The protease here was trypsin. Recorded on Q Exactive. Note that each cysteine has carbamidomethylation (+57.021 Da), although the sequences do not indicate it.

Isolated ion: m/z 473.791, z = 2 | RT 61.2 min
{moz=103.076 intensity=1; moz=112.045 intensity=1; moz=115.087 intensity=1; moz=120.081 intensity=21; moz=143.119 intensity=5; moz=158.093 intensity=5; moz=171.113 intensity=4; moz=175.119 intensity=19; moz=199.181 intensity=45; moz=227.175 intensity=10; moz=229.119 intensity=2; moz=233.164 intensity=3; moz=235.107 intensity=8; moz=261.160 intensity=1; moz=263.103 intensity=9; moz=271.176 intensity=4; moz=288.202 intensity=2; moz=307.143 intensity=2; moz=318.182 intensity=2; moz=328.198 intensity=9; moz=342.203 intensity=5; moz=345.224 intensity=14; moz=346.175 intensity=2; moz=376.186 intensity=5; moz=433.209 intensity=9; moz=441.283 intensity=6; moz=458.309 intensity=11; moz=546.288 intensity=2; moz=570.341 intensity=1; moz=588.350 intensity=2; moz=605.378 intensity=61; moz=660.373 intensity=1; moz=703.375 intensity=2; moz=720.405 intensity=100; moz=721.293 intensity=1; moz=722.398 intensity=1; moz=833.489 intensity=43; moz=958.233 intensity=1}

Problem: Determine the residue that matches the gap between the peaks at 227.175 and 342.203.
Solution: Gap of 115.028 observed, consistent with residue mass 115.027 for aspartate (D).

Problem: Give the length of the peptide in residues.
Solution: 8 amino acid residues.

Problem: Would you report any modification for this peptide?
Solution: No modification to report.

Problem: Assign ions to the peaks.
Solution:
- 120.081: immonium F
- 143.119: int(LG-CO)
- 158.093: y1-NH3
- 171.113: int(LG)
- 175.119: y1
- 199.181: a2
- 227.175: b2
- 229.119: int(LD)
- 233.164: int(FL-CO)
- 235.107: int(DF-CO)
- 261.160: int(FL)
- 263.103: int(DF)
- 271.176: y2-NH3
- 288.202: y2
- 318.182: int(FLG)
- 328.198: y3-NH3
- 342.203: b3
- 345.224: y3
- 376.186: int(LDF)
- 433.209: int(DFLG)
- 441.283: y4-NH3
- 458.309: y4
- 588.350: y5-NH3
- 605.378: y5
- 703.375: y6-NH3
- 720.405: y6
- 833.489: y7

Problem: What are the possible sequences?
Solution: ILDFLGIR
Certainty: 99%
Close rivals: none